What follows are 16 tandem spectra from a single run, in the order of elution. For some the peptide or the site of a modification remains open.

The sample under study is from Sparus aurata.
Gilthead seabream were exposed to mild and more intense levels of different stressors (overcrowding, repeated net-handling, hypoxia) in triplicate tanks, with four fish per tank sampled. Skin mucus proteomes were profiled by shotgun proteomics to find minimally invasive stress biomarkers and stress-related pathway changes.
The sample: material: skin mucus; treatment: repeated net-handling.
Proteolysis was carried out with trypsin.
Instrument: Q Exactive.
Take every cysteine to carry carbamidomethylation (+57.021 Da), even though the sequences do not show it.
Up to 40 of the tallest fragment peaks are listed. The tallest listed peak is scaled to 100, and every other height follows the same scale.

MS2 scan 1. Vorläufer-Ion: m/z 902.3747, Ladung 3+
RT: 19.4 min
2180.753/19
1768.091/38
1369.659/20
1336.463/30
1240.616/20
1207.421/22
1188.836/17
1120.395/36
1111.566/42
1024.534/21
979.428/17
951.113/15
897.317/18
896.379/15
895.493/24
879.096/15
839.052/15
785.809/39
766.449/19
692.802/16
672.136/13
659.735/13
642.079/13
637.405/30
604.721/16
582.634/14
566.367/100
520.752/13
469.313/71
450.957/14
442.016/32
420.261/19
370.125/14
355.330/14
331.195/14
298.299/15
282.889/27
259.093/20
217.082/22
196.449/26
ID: KAESEDDDDDSEEESEEEAPPPKK - strong, 90%
PTMs: none | Mass error: +1.0 ppm | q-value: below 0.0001 | Residues the ladder does not order: K1-D10, P21-K24
Fragment matches: y4 469.31, y5 +P 566.37, y6 +A 637.41, y7 +E 766.45, y8 +E 895.49, y9 +E 1024.53, y10 +S 1111.57, y11 +E 1240.62, y12 +E 1369.66, b10 1120.40, b11 +S 1207.42, b12 +E 1336.46, b12-H2O(2+) 659.74, b16-NH3(2+) 897.32, precursor-H2O(3+) 896.38, ES internal 217.08, EE internal 259.09, PPPK internal 420.26

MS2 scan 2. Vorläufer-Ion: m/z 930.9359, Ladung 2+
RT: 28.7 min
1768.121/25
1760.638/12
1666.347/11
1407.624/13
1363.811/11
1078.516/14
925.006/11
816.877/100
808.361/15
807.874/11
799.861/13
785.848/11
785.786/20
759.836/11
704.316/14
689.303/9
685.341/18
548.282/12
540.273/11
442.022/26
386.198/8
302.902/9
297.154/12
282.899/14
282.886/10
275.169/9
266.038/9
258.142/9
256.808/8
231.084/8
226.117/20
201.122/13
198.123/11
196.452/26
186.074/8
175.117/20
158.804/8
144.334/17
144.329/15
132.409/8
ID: DIPQAEEHQQHCLQK - strong, 90%
PTMs: only the fixed ones | Mass error: -0.6 ppm | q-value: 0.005 | Residues the ladder does not order: D1-I2, P3-Q4, A5-E7, H8-Q10, C12-L13, Q14-K15
Fragment matches: y2 +QK 275.17, y4 +CL 548.28, y5 +H 685.34, y8 +HQQ 1078.52, y11 +AEE 1407.62, y11(2+) 704.32, y13(2+) +PQ 816.88, y2-NH3 258.14, y12-NH3(2+) 759.84, y13-H2O(2+) 807.87, y13-NH3(2+) 808.36, a2 201.12, PQA internal 297.15

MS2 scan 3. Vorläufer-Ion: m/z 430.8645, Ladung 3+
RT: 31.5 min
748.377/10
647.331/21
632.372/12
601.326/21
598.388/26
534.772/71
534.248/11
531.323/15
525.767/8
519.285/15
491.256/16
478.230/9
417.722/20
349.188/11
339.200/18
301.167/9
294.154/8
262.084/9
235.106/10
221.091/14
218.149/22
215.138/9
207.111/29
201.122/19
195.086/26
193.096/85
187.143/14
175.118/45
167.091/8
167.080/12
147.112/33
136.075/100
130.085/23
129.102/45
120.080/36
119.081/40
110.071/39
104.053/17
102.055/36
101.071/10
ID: VGHFNEEEMAK - very strong, 99%
PTMs: none | Mass error: +0.5 ppm | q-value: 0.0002 | Residues the ladder does not order: V1-H3, F4-E7
Fragment matches: y1 +K 147.11, y2 +A 218.15, y3 +M 349.19, y4 +E 478.23, b3 +VGH 294.15, y1-NH3 130.09, y2-NH3 201.12, a2 129.10, Imm-E 102.06, Imm-M 104.05, Imm-H 110.07, Imm-F 120.08

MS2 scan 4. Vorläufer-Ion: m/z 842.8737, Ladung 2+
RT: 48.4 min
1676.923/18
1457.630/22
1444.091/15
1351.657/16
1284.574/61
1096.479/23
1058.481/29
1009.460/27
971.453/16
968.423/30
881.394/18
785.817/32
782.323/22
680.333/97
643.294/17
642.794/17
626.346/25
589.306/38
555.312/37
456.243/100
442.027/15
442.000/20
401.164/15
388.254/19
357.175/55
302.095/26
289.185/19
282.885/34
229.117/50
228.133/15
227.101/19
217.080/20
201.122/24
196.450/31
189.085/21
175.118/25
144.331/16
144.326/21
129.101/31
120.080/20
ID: VEGDPESYQPGSTYR - strong, 90%
PTMs: none | Mass error: -2.8 ppm | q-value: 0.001 | Residues the ladder does not order: V1-E2, G3-D4, P5-E6, Y8-Q9, P10-Y14
Fragment matches: y1 +R 175.12, y6 680.33, y8 +YQ 971.45, y9 +S 1058.48, y11 +PE 1284.57, y11(2+) 642.79, b2 +VE 229.12, b4 +GD 401.16, a2 201.12, EGD internal 302.10, y11(2+)+i 643.29

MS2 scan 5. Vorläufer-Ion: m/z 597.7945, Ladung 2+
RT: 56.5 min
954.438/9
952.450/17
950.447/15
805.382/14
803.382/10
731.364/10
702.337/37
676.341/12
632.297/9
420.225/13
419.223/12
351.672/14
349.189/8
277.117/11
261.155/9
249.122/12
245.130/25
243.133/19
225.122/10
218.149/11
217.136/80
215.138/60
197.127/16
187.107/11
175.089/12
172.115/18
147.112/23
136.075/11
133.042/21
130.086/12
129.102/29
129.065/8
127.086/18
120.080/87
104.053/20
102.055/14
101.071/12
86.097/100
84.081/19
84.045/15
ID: MIFTPADGSAGK - strong, 90%
PTMs: none | Mass error: -0.5 ppm | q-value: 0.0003 | Residues the ladder does not order: M1-I2, P5-D7, G8-G11
Fragment matches: y1 +K 147.11, y5 419.22, y8 +PAD 702.34, y8(2+) 351.67, y9 +T 803.38, y10 +F 950.45, b2 +MI 245.13, y1-H2O 129.10, y1-NH3 130.09, y2-NH3 187.11, a2 217.14, AG-CO internal 101.07, AG internal 129.07, FT internal 249.12, Imm-K-NH3 84.08, Imm-L/I 86.10, Imm-M 104.05, Imm-F 120.08
Likely also present: ELFEQQAMAK (2+), giving y2 218.15, b2 243.13, y3 349.19, y4 420.23, y6 676.34, y7 805.38, y8 952.45

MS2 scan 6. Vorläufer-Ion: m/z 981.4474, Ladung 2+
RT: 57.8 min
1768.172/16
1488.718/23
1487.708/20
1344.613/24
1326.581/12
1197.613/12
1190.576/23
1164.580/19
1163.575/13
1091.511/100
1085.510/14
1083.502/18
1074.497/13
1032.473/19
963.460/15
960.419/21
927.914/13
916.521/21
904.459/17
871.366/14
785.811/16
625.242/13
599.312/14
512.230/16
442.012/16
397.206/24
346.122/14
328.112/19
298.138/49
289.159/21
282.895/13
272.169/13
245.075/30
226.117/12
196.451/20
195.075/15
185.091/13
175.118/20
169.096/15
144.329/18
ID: ETDEPAEVPTNTSSKDEL - weak, 60%
Fragment matches: y10 1091.51, y11 +V 1190.58, y14 +PAE 1487.71, b3 +ETD 346.12, b8 871.37, y10-NH3 1074.50, b3-H2O 328.11, b6-H2O 625.24, EPA internal 298.14, PAEV internal 397.21, y14+i 1488.72

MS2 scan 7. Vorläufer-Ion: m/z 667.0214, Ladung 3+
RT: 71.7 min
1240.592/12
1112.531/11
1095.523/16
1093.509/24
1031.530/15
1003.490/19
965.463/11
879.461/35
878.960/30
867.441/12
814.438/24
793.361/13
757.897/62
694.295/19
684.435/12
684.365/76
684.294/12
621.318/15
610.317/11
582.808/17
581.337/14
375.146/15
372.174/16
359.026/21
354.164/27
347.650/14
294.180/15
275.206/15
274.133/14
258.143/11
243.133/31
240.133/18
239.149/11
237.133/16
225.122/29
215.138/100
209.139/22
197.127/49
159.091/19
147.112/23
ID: EIEIFPAERDDAPIQKK - strong, 90%
PTMs: none | Mass error: +0.1 ppm | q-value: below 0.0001 | Residues the ladder does not order: E1-I2, P6-D11, A12-Q15
Fragment matches: y1 +K 147.11, y2 +K 275.21, y6 684.44, y12(2+) 684.37, y13(2+) +F 757.90, y14(2+) +I 814.44, y15(2+) +E 878.96, b2 +EI 243.13, b3 +E 372.17, b2-H2O 225.12, b3-H2O 354.16, a2 215.14, PAERDD internal 684.29, y15(2+)+i 879.46

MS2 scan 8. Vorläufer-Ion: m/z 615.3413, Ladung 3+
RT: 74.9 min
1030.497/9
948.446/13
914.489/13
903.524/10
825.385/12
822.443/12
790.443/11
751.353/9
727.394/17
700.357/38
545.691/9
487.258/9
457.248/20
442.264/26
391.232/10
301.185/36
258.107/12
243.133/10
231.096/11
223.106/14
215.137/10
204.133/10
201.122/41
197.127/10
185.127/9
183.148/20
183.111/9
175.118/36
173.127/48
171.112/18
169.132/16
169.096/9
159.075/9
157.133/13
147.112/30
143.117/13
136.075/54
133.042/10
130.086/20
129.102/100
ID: KYVPVKVEELEAGTPGK - strong, 90%
PTMs: none | Mass error: -3.8 ppm | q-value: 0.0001 | Residues the ladder does not order: K1-V3, P4-V7, E8-T14
Fragment matches: y1 +K 147.11, y2 +G 204.13, y3 +P 301.19, y10 1030.50, y14(2+) 727.39, b3 +KYV 391.23, y1-H2O 129.10, y1-NH3 130.09, EAG internal 258.11, Imm-Y 136.08

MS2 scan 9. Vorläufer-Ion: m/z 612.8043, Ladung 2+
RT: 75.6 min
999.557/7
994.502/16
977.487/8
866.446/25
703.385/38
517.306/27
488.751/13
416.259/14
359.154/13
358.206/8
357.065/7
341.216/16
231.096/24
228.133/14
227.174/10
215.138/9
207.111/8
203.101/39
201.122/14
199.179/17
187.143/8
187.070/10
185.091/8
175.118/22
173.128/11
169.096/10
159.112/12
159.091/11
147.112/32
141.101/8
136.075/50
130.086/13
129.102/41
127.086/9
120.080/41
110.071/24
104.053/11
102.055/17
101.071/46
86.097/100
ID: TEQYWTGLAR - very strong, 99%
PTMs: none | Mass error: +0.5 ppm | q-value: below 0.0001 | Residues the ladder does not order: T1-E2, G7-A9
Fragment matches: y1 +R 175.12, y4 +GLA 416.26, y5 +T 517.31, y6 +W 703.39, y7 +Y 866.45, y8 +Q 994.50, b2 +TE 231.10, b3 +Q 359.15, y8-NH3 977.49, y8-H2O(2+) 488.75, a2 203.10, Imm-L/I 86.10, Imm-Q 101.07, Imm-E 102.06, Imm-Y 136.08, Imm-W 159.09

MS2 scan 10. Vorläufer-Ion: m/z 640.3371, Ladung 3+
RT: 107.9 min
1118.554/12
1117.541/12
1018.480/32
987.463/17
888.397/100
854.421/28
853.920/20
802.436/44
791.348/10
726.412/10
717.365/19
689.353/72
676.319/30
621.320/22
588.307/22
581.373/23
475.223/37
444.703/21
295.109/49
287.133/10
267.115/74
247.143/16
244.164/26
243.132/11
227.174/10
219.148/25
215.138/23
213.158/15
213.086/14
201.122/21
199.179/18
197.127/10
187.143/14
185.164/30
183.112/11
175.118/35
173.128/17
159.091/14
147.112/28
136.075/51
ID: LVSWYGCLDGQRPIVR - weak, 60%
Fragment matches: y1 +R 175.12, y12(2+) 717.37, y14(2+) +SW 853.92, b2 +LV 213.16, a2 185.16, Imm-Y 136.08, Imm-W 159.09, y14(2+)+i 854.42

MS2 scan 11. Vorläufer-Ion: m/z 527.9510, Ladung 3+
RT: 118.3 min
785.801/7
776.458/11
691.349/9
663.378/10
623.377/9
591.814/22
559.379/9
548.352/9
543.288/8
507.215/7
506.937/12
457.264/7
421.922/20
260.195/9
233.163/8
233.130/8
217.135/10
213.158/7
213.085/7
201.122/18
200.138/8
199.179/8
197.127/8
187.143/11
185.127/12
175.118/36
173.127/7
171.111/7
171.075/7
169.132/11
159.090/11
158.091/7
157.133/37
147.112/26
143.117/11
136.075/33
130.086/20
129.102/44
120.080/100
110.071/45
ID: ALESPNGHLDLFLR - strong, 90%
PTMs: none | Mass error: +0.1 ppm | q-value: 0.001 | Residues the ladder does not order: A1-L2, E3-G7, L11-L13
Fragment matches: y1 +R 175.12, y4 +LFL 548.35, y5 +D 663.38, y6 +L 776.46, y7(2+) +H 457.26, b2 +AL 185.13, y1-NH3 158.09, a2 157.13, Imm-H 110.07, Imm-F 120.08

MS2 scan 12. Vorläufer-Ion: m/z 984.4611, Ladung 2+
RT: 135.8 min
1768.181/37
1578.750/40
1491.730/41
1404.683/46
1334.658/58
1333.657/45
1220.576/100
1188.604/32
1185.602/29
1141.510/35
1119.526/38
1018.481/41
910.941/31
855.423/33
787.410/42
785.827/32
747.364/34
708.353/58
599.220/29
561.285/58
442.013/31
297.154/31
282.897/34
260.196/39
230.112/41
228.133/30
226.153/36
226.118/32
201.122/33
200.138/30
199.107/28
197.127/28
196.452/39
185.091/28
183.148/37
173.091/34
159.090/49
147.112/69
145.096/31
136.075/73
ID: TAGCSSALTTYFFGEDLK - very strong, 99%
PTMs: only the fixed ones | Mass error: +4.8 ppm | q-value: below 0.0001 | Residues the ladder does not order: T1-A2, G14-D16
Fragment matches: y1 +K 147.11, y2 +L 260.20, y5 +GED 561.29, y6 +F 708.35, y7 +F 855.42, y8 +Y 1018.48, y9 +T 1119.53, y10 +T 1220.58, y11 +L 1333.66, y12 +A 1404.68, y13 +S 1491.73, y14 +S 1578.75, b2 +TA 173.09, b3 +G 230.11, a2 145.10, Imm-Y 136.08, y11+i 1334.66

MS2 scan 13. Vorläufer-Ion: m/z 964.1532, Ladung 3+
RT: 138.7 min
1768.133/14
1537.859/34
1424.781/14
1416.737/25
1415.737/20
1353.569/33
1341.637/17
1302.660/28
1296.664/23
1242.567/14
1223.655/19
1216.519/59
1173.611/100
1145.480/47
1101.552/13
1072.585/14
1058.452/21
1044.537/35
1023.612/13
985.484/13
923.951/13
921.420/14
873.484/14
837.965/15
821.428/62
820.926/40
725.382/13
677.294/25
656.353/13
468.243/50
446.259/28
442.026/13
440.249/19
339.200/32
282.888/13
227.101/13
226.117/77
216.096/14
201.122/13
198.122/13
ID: LSRPFNITDGPLLLHASTGMYSSQER - strong, 90%
PTMs: none | Mass error: -2.3 ppm | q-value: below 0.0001 | Residues the ladder does not order: L1-S2, R3-D9, P11-L12, T18-R26
Fragment matches: y9 1058.45, y10 +S 1145.48, y11 +A 1216.52, y12 +H 1353.57, y12(2+) 677.29, y17(2+) 923.95, b2 +LS 201.12, b9 1044.54, b10 +G 1101.55, b12(2+) +PL 656.35, b13 +L 1424.78, b14 +L 1537.86, b15(2+) +H 837.97, b16(2+) +A 873.48
Likely also present: EGVPQLEPDSMALIGLEK (2+), giving y4 446.26, y11 1173.61, y12 1302.66, y13 1415.74

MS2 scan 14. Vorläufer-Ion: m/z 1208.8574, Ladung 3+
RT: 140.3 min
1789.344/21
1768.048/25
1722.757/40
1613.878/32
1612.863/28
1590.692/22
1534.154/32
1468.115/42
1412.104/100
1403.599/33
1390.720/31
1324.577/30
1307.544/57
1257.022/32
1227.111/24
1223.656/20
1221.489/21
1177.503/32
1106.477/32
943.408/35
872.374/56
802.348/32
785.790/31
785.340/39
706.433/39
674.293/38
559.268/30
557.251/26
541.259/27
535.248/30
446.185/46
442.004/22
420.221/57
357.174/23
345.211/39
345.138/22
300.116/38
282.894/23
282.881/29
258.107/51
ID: TSEQLDQPITACCFNHNGNIFAYASSYDWSK - strong, 90%
PTMs: only the fixed ones | Mass error: -6.0 ppm | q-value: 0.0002 | Residues the ladder does not order: T1-Q4, P8-H16, N17-I20, S26-Y27, W29-K31
Fragment matches: y3 +WSK 420.22, y4 +D 535.25, y6 +SY 785.34, y7 +S 872.37, y8 +A 943.41, y9 +Y 1106.48, y10 +A 1177.50, y11 +F 1324.58, y15 1722.76, y24(2+) 1412.10, b4 446.19, b5 +L 559.27, b6 +D 674.29, b7 +Q 802.35, y11-NH3 1307.54, y14-H2O 1590.69, y24-NH3(2+) 1403.60, b3-H2O 300.12, b5-H2O 541.26, EQ internal 258.11, SEQ internal 345.14, QLD internal 357.17

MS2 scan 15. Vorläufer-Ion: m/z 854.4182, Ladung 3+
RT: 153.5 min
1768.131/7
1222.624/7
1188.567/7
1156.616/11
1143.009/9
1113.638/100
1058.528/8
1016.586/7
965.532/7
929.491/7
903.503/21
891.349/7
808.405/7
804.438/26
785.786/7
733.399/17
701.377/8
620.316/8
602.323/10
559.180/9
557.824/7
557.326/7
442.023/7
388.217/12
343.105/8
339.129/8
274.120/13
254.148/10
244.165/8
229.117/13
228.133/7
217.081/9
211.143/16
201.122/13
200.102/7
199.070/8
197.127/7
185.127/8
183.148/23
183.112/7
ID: (ac)-ASCSESQVDLDTIPLVALNMSLR - strong, 90%
PTMs: acetylation on the N-terminus | Mass error: -7.2 ppm | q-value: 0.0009 | Residues the ladder does not order: A1-V8, D9-I13, N19-R23
Fragment matches: y5 620.32, y6 +L 733.40, y7 +A 804.44, y8 +V 903.50, y9 +L 1016.59, y10 +P 1113.64, y10(2+) 557.33, b8 891.35, b3-H2O 343.11, b5-H2O 559.18, SL-H2O internal 183.11, IP-CO internal 183.15, AL internal 185.13, SE-H2O internal 199.07, SL internal 201.12, IP internal 211.14, SE internal 217.08, QV internal 228.13, DL internal 229.12, y10(2+)+i 557.82

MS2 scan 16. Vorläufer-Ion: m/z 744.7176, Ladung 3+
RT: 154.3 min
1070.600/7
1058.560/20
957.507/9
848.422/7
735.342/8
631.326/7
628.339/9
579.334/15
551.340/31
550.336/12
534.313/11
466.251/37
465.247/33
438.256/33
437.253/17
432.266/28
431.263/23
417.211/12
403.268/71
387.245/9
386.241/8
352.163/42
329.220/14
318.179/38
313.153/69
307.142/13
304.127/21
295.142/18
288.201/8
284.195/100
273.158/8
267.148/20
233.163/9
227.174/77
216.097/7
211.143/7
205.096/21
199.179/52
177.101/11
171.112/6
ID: SQMALWAIMAAPLIMSNDLR - moderate, 80%; alternatively SQMALWAIMAAPLLMSNDLR - very weak, 10%
The I/L forms fit the peaks equally well.
Fragment matches under the best match: y2 +LR 288.20, y6 735.34, y7 +I 848.42, y9 +PL 1058.56, b2 +SQ 216.10